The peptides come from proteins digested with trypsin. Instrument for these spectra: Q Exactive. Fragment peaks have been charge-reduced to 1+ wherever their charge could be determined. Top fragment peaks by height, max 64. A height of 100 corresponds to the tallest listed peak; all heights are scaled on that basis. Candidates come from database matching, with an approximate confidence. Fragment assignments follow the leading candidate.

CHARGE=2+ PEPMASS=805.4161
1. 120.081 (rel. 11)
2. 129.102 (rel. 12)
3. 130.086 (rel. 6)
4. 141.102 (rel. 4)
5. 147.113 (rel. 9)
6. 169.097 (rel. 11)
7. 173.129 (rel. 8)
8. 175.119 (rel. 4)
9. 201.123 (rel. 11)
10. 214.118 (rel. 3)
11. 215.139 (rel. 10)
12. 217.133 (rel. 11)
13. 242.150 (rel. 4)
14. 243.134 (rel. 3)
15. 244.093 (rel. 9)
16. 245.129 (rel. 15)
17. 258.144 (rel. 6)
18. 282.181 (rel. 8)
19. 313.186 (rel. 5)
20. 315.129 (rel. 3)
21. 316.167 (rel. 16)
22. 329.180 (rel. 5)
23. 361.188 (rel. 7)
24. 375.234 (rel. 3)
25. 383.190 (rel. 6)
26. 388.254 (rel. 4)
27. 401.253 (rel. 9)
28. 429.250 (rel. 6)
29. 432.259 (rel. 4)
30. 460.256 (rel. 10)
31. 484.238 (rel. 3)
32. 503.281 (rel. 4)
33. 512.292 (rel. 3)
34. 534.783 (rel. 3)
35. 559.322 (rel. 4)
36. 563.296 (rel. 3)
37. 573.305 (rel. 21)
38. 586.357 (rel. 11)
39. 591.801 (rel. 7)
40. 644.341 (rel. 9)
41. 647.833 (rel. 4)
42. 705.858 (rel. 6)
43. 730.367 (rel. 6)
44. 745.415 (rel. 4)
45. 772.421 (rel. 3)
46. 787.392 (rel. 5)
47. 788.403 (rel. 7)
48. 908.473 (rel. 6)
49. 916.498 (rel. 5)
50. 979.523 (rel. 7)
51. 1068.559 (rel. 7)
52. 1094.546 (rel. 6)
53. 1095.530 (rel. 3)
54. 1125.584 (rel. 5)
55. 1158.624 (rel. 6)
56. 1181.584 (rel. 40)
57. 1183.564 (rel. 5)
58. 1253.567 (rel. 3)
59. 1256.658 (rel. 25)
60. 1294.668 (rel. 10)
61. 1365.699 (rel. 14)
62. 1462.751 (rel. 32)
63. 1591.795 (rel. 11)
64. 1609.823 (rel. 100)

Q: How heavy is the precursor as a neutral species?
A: 1608.818 Da, from (m/z − 1.00728) × 2.

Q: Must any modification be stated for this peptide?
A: None.

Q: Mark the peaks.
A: 147.113 = y1 +K | 388.254 = y3 +LQ | 503.281 = y4 +D | 745.415 = y6 +NK | 908.473 = y7 +Y | 979.523 = y8 +A | 1094.546 = y9 +D | 1181.584 = y10 +S | 1294.668 = y11 +L | 647.833 = y11^2+ | 1365.699 = y12 +A | 1462.751 = y13 +P | 245.129 = b2 +FP | 316.167 = b3 +A | 429.250 = b4 +L | 129.102 = y1-H2O | 130.086 = y1-NH3 | 258.144 = y2-NH3 | 217.133 = a2 | 401.253 = a4 | 1609.823 = prec | 282.181 = internal PAL | 484.238 = internal PALSD | 120.081 = immonium F

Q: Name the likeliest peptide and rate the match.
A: FPALSDAYNKDLQK 99%